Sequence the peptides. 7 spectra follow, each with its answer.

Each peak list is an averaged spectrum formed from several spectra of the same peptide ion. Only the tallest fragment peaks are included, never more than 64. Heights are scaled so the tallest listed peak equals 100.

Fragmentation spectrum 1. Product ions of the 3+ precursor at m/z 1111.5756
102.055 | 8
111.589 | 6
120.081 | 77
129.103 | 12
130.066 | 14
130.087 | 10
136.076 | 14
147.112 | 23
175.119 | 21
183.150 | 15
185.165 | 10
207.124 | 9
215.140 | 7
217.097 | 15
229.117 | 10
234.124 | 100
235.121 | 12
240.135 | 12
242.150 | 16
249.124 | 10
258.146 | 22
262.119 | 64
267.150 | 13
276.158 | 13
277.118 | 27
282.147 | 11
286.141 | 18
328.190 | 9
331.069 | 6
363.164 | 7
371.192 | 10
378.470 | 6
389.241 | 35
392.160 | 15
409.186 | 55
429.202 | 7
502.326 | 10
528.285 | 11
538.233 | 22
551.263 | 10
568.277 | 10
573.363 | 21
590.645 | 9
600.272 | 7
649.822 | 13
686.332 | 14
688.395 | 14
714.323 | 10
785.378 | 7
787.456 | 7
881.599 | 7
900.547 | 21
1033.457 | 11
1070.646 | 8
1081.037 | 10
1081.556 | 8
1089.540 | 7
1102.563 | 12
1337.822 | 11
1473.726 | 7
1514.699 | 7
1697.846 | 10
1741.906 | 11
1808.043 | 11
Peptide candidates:
1. N(+0.98)FFELEGIAIPHGTSAYM(+15.99)GPIAVLVDAIIEK | 0.90
Theoretical neutral mass: 3331.7050 Da; Bond coverage: 10 of 30
Fragment assignments:
102.055 | 8 (imm E)
111.589 | 6 (none)
120.081 | 77 (imm F)
129.103 | 12 (y1-H2O)
130.066 | 14 (y2-NH3++)
130.087 | 10 (y1-NH3)
136.076 | 14 (imm Y)
147.112 | 23 (y1)
175.119 | 21 (none)
183.150 | 15 (none)
185.165 | 10 (none)
207.124 | 9 (none)
215.140 | 7 (none)
217.097 | 15 (none)
229.117 | 10 (none)
234.124 | 100 (none)
235.121 | 12 (none)
240.135 | 12 (none)
242.150 | 16 (int(GIA))
249.124 | 10 (none)
258.146 | 22 (y2-H2O)
262.119 | 64 (none)
267.150 | 13 (none)
276.158 | 13 (y2)
277.118 | 27 (none)
282.147 | 11 (none)
286.141 | 18 (int(VDA))
328.190 | 9 (int(LVD))
331.069 | 6 (none)
363.164 | 7 (none)
371.192 | 10 (int(EGIA))
378.470 | 6 (none)
389.241 | 35 (y3)
392.160 | 15 (b3-H2O)
409.186 | 55 (none)
429.202 | 7 (int(ELEG))
502.326 | 10 (y4)
528.285 | 11 (none)
538.233 | 22 (none)
551.263 | 10 (int(PHGTSA))
568.277 | 10 (none)
573.363 | 21 (y5)
590.645 | 9 (none)
600.272 | 7 (none)
649.822 | 13 (none)
686.332 | 14 (none)
688.395 | 14 (y6)
714.323 | 10 (none)
785.378 | 7 (none)
787.456 | 7 (y7)
881.599 | 7 (none)
900.547 | 21 (y8)
1033.457 | 11 (none)
1070.646 | 8 (y10)
1081.037 | 10 (none)
1081.556 | 8 (none)
1089.540 | 7 (none)
1102.563 | 12 (none)
1337.822 | 11 (y13)
1473.726 | 7 (none)
1514.699 | 7 (none)
1697.846 | 10 (none)
1741.906 | 11 (none)
1808.043 | 11 (none)

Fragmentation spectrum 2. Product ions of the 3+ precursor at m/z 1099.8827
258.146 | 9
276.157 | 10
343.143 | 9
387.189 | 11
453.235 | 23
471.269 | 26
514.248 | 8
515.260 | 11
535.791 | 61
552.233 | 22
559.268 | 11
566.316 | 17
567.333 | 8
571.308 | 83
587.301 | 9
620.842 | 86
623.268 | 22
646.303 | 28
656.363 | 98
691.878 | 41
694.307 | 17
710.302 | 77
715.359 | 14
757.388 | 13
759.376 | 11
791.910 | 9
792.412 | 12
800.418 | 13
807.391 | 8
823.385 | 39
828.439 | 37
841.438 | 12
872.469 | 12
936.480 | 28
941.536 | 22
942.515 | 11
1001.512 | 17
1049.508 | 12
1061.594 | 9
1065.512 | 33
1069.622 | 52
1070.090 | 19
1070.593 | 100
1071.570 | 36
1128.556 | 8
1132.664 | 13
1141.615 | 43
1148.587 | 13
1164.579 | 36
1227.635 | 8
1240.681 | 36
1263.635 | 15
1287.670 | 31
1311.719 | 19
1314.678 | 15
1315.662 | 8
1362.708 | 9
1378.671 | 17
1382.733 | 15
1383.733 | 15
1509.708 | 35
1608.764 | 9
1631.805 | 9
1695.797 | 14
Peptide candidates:
1. MSITKDQIIEAVAAMSVMDVVELISAM(+15.99)EEK | 0.90
Theoretical neutral mass: 3296.6264 Da; Bond coverage: 13 of 29
Fragment assignments:
258.146 | 9 (y2-H2O)
276.157 | 10 (y2)
343.143 | 9 (none)
387.189 | 11 (y3-H2O)
453.235 | 23 (none)
471.269 | 26 (none)
514.248 | 8 (none)
515.260 | 11 (none)
535.791 | 61 (none)
552.233 | 22 (y4)
559.268 | 11 (y5-CH4SO)
566.316 | 17 (none)
567.333 | 8 (none)
571.308 | 83 (none)
587.301 | 9 (none)
620.842 | 86 (none)
623.268 | 22 (y5)
646.303 | 28 (y6-CH4SO)
656.363 | 98 (none)
691.878 | 41 (b13-H2O++)
694.307 | 17 (none)
710.302 | 77 (y6)
715.359 | 14 (none)
757.388 | 13 (none)
759.376 | 11 (y7-CH4SO)
791.910 | 9 (none)
792.412 | 12 (none)
800.418 | 13 (none)
807.391 | 8 (none)
823.385 | 39 (y7)
828.439 | 37 (none)
841.438 | 12 (none)
872.469 | 12 (y8-CH4SO)
936.480 | 28 (y8)
941.536 | 22 (none)
942.515 | 11 (none)
1001.512 | 17 (y9-CH4SO)
1049.508 | 12 (none)
1061.594 | 9 (none)
1065.512 | 33 (y9)
1069.622 | 52 (none)
1070.090 | 19 (none)
1070.593 | 100 (none)
1071.570 | 36 (none)
1128.556 | 8 (none)
1132.664 | 13 (none)
1141.615 | 43 (none)
1148.587 | 13 (none)
1164.579 | 36 (y10)
1227.635 | 8 (none)
1240.681 | 36 (none)
1263.635 | 15 (y11)
1287.670 | 31 (none)
1311.719 | 19 (none)
1314.678 | 15 (y12-CH4SO)
1315.662 | 8 (y12-CH4SO 13C)
1362.708 | 9 (none)
1378.671 | 17 (y12)
1382.733 | 15 (b13-H2O)
1383.733 | 15 (b13-NH3)
1509.708 | 35 (y13)
1608.764 | 9 (y14)
1631.805 | 9 (y15-CH4SO)
1695.797 | 14 (y15)

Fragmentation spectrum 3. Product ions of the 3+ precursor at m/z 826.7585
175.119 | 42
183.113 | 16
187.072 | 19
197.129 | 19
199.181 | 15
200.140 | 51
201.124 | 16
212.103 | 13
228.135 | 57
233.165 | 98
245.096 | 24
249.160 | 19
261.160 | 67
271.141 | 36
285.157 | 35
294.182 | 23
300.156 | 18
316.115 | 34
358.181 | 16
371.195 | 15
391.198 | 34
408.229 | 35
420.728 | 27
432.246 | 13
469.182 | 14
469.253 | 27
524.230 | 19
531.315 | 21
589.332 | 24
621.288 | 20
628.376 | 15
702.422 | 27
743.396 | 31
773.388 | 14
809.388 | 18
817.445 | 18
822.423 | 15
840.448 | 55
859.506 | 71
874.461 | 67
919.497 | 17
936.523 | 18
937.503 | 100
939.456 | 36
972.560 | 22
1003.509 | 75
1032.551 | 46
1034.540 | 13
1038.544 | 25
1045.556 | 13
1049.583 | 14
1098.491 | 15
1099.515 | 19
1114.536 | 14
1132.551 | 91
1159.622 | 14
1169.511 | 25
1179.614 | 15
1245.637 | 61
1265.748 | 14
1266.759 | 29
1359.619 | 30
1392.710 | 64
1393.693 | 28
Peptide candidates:
1. NLGIELTDDQLN(+0.98)ITPPPDVN(+0.98)GLK | 0.90
Theoretical neutral mass: 2477.2537 Da; Bond coverage: 8 of 22
Fragment assignments:
175.119 | 42 (none)
183.113 | 16 (none)
187.072 | 19 (none)
197.129 | 19 (none)
199.181 | 15 (none)
200.140 | 51 (a2)
201.124 | 16 (none)
212.103 | 13 (none)
228.135 | 57 (b2)
233.165 | 98 (none)
245.096 | 24 (none)
249.160 | 19 (none)
261.160 | 67 (none)
271.141 | 36 (none)
285.157 | 35 (b3)
294.182 | 23 (none)
300.156 | 18 (int(GIE))
316.115 | 34 (none)
358.181 | 16 (none)
371.195 | 15 (none)
391.198 | 34 (none)
408.229 | 35 (none)
420.728 | 27 (y8++)
432.246 | 13 (y4)
469.182 | 14 (none)
469.253 | 27 (y9++)
524.230 | 19 (int(PPDVN(+0.98)))
531.315 | 21 (y5)
589.332 | 24 (none)
621.288 | 20 (int(PPPDVN(+0.98)))
628.376 | 15 (none)
702.422 | 27 (none)
743.396 | 31 (y7)
773.388 | 14 (none)
809.388 | 18 (none)
817.445 | 18 (none)
822.423 | 15 (none)
840.448 | 55 (y8)
859.506 | 71 (none)
874.461 | 67 (none)
919.497 | 17 (y9-H2O)
936.523 | 18 (none)
937.503 | 100 (y9)
939.456 | 36 (none)
972.560 | 22 (none)
1003.509 | 75 (none)
1032.551 | 46 (none)
1034.540 | 13 (none)
1038.544 | 25 (y10)
1045.556 | 13 (none)
1049.583 | 14 (none)
1098.491 | 15 (none)
1099.515 | 19 (none)
1114.536 | 14 (none)
1132.551 | 91 (none)
1159.622 | 14 (none)
1169.511 | 25 (none)
1179.614 | 15 (none)
1245.637 | 61 (none)
1265.748 | 14 (none)
1266.759 | 29 (none)
1359.619 | 30 (none)
1392.710 | 64 (none)
1393.693 | 28 (none)

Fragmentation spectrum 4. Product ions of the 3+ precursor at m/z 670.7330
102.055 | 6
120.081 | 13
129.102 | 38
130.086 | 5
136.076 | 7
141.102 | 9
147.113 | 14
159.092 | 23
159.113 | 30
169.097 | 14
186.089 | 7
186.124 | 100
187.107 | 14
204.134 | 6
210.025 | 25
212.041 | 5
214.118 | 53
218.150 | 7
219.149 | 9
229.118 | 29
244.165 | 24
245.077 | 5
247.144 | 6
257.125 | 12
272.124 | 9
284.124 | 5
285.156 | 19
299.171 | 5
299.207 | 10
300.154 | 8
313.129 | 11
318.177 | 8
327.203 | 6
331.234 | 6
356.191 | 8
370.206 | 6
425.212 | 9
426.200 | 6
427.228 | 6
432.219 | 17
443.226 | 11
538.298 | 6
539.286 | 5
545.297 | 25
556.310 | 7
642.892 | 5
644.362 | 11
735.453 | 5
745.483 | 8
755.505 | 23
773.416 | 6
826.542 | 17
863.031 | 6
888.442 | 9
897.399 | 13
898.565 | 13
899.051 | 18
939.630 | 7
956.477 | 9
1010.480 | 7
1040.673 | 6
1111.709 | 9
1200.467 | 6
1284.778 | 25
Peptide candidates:
1. N(+0.98)VAAALGKPLSELTVTILAK | 0.90
Theoretical neutral mass: 2009.1772 Da; Bond coverage: 7 of 19
Fragment assignments:
102.055 | 6 (imm E)
120.081 | 13 (none)
129.102 | 38 (y1-H2O)
130.086 | 5 (y1-NH3)
136.076 | 7 (none)
141.102 | 9 (none)
147.113 | 14 (y1)
159.092 | 23 (none)
159.113 | 30 (none)
169.097 | 14 (none)
186.089 | 7 (none)
186.124 | 100 (none)
187.107 | 14 (a2)
204.134 | 6 (none)
210.025 | 25 (none)
212.041 | 5 (none)
214.118 | 53 (none)
218.150 | 7 (y2)
219.149 | 9 (none)
229.118 | 29 (none)
244.165 | 24 (none)
245.077 | 5 (none)
247.144 | 6 (none)
257.125 | 12 (none)
272.124 | 9 (none)
284.124 | 5 (none)
285.156 | 19 (none)
299.171 | 5 (none)
299.207 | 10 (none)
300.154 | 8 (none)
313.129 | 11 (none)
318.177 | 8 (none)
327.203 | 6 (none)
331.234 | 6 (y3)
356.191 | 8 (none)
370.206 | 6 (none)
425.212 | 9 (none)
426.200 | 6 (none)
427.228 | 6 (none)
432.219 | 17 (none)
443.226 | 11 (none)
538.298 | 6 (none)
539.286 | 5 (none)
545.297 | 25 (none)
556.310 | 7 (none)
642.892 | 5 (y12++)
644.362 | 11 (none)
735.453 | 5 (y14++)
745.483 | 8 (y7)
755.505 | 23 (none)
773.416 | 6 (none)
826.542 | 17 (none)
863.031 | 6 (y17++)
888.442 | 9 (none)
897.399 | 13 (none)
898.565 | 13 (none)
899.051 | 18 (none)
939.630 | 7 (none)
956.477 | 9 (none)
1010.480 | 7 (none)
1040.673 | 6 (none)
1111.709 | 9 (none)
1200.467 | 6 (none)
1284.778 | 25 (y12)

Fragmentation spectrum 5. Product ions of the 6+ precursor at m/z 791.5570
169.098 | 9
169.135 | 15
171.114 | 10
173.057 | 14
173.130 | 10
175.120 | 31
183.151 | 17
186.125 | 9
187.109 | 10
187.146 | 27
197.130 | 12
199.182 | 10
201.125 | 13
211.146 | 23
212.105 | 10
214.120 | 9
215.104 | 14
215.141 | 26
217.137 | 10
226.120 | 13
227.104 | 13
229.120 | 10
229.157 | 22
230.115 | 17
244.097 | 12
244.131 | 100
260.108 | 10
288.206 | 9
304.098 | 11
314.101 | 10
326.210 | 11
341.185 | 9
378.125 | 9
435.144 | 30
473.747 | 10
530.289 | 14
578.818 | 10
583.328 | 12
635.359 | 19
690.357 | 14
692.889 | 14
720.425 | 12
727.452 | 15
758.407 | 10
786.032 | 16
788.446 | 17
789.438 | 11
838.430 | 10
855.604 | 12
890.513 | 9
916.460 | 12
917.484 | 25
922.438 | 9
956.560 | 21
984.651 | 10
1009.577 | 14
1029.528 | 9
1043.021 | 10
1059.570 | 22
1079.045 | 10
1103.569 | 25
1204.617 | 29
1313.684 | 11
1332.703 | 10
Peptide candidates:
1. MQKEQLSALMDGETLDSELLNELAHNLEMQKTWESYHLIR | 0.90
Theoretical neutral mass: 4743.2983 Da; Bond coverage: 12 of 39
Fragment assignments:
169.098 | 9 (none)
169.135 | 15 (none)
171.114 | 10 (none)
173.057 | 14 (none)
173.130 | 10 (none)
175.120 | 31 (y1)
183.151 | 17 (none)
186.125 | 9 (none)
187.109 | 10 (none)
187.146 | 27 (none)
197.130 | 12 (none)
199.182 | 10 (none)
201.125 | 13 (none)
211.146 | 23 (none)
212.105 | 10 (none)
214.120 | 9 (none)
215.104 | 14 (none)
215.141 | 26 (none)
217.137 | 10 (none)
226.120 | 13 (none)
227.104 | 13 (none)
229.120 | 10 (none)
229.157 | 22 (none)
230.115 | 17 (none)
244.097 | 12 (none)
244.131 | 100 (none)
260.108 | 10 (b2)
288.206 | 9 (y2)
304.098 | 11 (int(MDG))
314.101 | 10 (none)
326.210 | 11 (none)
341.185 | 9 (none)
378.125 | 9 (none)
435.144 | 30 (none)
473.747 | 10 (none)
530.289 | 14 (none)
578.818 | 10 (none)
583.328 | 12 (none)
635.359 | 19 (none)
690.357 | 14 (none)
692.889 | 14 (none)
720.425 | 12 (none)
727.452 | 15 (none)
758.407 | 10 (b6)
786.032 | 16 (none)
788.446 | 17 (y6)
789.438 | 11 (y6 13C)
838.430 | 10 (none)
855.604 | 12 (none)
890.513 | 9 (none)
916.460 | 12 (b8)
917.484 | 25 (y7)
922.438 | 9 (none)
956.560 | 21 (none)
984.651 | 10 (none)
1009.577 | 14 (none)
1029.528 | 9 (b9)
1043.021 | 10 (y16++)
1059.570 | 22 (none)
1079.045 | 10 (none)
1103.569 | 25 (y8)
1204.617 | 29 (y9)
1313.684 | 11 (none)
1332.703 | 10 (y10)

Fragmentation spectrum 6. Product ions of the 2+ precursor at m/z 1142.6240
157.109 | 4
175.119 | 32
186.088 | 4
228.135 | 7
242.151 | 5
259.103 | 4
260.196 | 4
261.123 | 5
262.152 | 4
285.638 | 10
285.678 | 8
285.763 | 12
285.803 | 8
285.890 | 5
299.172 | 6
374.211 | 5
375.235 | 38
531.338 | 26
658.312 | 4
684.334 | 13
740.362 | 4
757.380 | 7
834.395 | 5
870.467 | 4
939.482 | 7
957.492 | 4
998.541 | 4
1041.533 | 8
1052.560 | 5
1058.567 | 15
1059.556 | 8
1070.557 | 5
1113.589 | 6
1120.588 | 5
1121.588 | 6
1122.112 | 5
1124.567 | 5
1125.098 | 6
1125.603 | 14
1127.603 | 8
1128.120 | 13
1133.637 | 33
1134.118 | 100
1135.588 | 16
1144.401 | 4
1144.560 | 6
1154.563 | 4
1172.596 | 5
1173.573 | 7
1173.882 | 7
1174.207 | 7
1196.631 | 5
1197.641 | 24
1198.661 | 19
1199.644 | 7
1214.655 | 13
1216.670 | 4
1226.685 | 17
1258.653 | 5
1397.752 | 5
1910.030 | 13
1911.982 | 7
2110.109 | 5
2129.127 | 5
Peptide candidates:
1. NSGLASQVISLPPFQVDLSRR | 0.85
2. anything else | 0.15
Theoretical neutral mass: 2283.2335 Da; Bond coverage: 8 of 20
Fragment assignments:
157.109 | 4 (y1-H2O)
175.119 | 32 (y1)
186.088 | 4 (none)
228.135 | 7 (int(QV))
242.151 | 5 (int(GLA))
259.103 | 4 (b3)
260.196 | 4 (none)
261.123 | 5 (none)
262.152 | 4 (none)
285.638 | 10 (none)
285.678 | 8 (none)
285.763 | 12 (none)
285.803 | 8 (none)
285.890 | 5 (none)
299.172 | 6 (none)
374.211 | 5 (none)
375.235 | 38 (none)
531.338 | 26 (y4)
658.312 | 4 (b7)
684.334 | 13 (int(PPFQVD))
740.362 | 4 (b8-NH3)
757.380 | 7 (b8)
834.395 | 5 (none)
870.467 | 4 (b9)
939.482 | 7 (b10-H2O)
957.492 | 4 (b10)
998.541 | 4 (none)
1041.533 | 8 (none)
1052.560 | 5 (b11-H2O)
1058.567 | 15 (none)
1059.556 | 8 (none)
1070.557 | 5 (b11)
1113.589 | 6 (none)
1120.588 | 5 (none)
1121.588 | 6 (none)
1122.112 | 5 (none)
1124.567 | 5 (none)
1125.098 | 6 (none)
1125.603 | 14 (none)
1127.603 | 8 (none)
1128.120 | 13 (none)
1133.637 | 33 (precursor-H2O++)
1134.118 | 100 (precursor-NH3++)
1135.588 | 16 (none)
1144.401 | 4 (none)
1144.560 | 6 (none)
1154.563 | 4 (none)
1172.596 | 5 (none)
1173.573 | 7 (none)
1173.882 | 7 (none)
1174.207 | 7 (none)
1196.631 | 5 (y10-H2O)
1197.641 | 24 (y10-NH3)
1198.661 | 19 (y10-NH3 13C)
1199.644 | 7 (none)
1214.655 | 13 (y10)
1216.670 | 4 (none)
1226.685 | 17 (none)
1258.653 | 5 (none)
1397.752 | 5 (y12-NH3)
1910.030 | 13 (none)
1911.982 | 7 (none)
2110.109 | 5 (b20)
2129.127 | 5 (none)

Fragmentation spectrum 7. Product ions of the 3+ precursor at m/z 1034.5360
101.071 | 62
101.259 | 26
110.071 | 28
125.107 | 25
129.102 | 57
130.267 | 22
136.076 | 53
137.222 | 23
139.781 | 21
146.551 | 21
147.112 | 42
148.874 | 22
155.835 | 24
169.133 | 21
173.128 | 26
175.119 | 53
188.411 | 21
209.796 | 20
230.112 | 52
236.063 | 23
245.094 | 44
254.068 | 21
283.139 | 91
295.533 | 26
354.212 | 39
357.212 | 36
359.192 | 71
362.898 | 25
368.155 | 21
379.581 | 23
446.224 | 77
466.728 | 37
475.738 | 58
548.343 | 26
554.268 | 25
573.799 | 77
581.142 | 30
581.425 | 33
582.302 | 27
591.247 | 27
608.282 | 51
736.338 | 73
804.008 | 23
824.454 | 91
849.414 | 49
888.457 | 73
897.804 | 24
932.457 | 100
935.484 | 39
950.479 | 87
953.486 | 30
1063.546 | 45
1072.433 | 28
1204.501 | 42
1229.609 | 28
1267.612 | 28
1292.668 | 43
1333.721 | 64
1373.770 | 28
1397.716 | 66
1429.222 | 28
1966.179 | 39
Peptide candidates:
1. NLNHEGALTLTQVVDVPGQVQPM(+15.99)VVSPDK | 0.90
Theoretical neutral mass: 3100.5863 Da; Bond coverage: 12 of 28
Fragment assignments:
101.071 | 62 (imm Q)
101.259 | 26 (none)
110.071 | 28 (imm H)
125.107 | 25 (none)
129.102 | 57 (y1-H2O)
130.267 | 22 (none)
136.076 | 53 (none)
137.222 | 23 (none)
139.781 | 21 (none)
146.551 | 21 (none)
147.112 | 42 (y1)
148.874 | 22 (none)
155.835 | 24 (none)
169.133 | 21 (none)
173.128 | 26 (none)
175.119 | 53 (none)
188.411 | 21 (none)
209.796 | 20 (none)
230.112 | 52 (int(TQ))
236.063 | 23 (none)
245.094 | 44 (int(PM(+15.99)))
254.068 | 21 (none)
283.139 | 91 (int(PGQ))
295.533 | 26 (none)
354.212 | 39 (none)
357.212 | 36 (none)
359.192 | 71 (y3)
362.898 | 25 (none)
368.155 | 21 (none)
379.581 | 23 (none)
446.224 | 77 (y4)
466.728 | 37 (b9-H2O++)
475.738 | 58 (b9++)
548.343 | 26 (none)
554.268 | 25 (none)
573.799 | 77 (b11-H2O++)
581.142 | 30 (none)
581.425 | 33 (none)
582.302 | 27 (none)
591.247 | 27 (b5-NH3)
608.282 | 51 (b5)
736.338 | 73 (b7)
804.008 | 23 (none)
824.454 | 91 (y8-CH4SO)
849.414 | 49 (b8)
888.457 | 73 (y8)
897.804 | 24 (none)
932.457 | 100 (b9-H2O)
935.484 | 39 (none)
950.479 | 87 (b9)
953.486 | 30 (none)
1063.546 | 45 (b10)
1072.433 | 28 (none)
1204.501 | 42 (none)
1229.609 | 28 (b23++)
1267.612 | 28 (none)
1292.668 | 43 (b12)
1333.721 | 64 (y13-CH4SO)
1373.770 | 28 (none)
1397.716 | 66 (y13)
1429.222 | 28 (y27-NH3++)
1966.179 | 39 (none)

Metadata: The sample was obtained from Escherichia coli. The fragments were produced by HCD.